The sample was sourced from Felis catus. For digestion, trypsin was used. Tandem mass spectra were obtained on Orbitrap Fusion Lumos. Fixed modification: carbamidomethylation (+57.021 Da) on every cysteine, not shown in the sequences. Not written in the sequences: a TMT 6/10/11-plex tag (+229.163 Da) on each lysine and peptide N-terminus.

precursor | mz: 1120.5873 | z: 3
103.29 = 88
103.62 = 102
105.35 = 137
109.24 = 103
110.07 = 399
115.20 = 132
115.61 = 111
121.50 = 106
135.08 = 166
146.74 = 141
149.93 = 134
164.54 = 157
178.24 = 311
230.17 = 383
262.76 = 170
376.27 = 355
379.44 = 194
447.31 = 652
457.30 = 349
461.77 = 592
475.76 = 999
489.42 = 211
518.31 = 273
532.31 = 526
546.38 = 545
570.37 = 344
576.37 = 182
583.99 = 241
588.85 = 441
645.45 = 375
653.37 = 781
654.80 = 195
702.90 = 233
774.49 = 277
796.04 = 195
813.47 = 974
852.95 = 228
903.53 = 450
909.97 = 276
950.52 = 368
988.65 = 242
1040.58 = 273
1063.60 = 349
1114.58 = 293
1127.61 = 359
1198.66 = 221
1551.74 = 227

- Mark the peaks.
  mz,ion
376.27,y1+ +K
447.31,y2+ +A
546.38,y3+ +V
645.45,y4+ +V
774.49,y5+ +E
903.53,y6+ +E
1040.58,y7+ +H
1127.61,y8+ +S
1198.66,y9+ +A
457.30,b3+ +AGV
570.37,b4+ +L
813.47,b7+ +AGD
950.52,b8+ +H
475.76,b8++
1063.60,b9+ +L
532.31,b9++
588.85,b10++ +I
653.37,b11++ +E
702.90,b12++ +V
852.95,b15++ +NGE
909.97,b16++ +N
1114.58,prec-H2O+++
110.07,imm H
230.17,cleaved tag

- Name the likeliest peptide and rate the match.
  AGVLAGDHLIEVNGENVEDASHEEVVAK, probability 99%

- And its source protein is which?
  PDZ domain-containing protein (PDZK1, A0ABI7ZKX1), residues 247 to 274.

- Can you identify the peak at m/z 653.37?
  The m/z 653.37 peak is b11++, meaning the first 11 residues (AGVLAGDHLIE), charge 2+.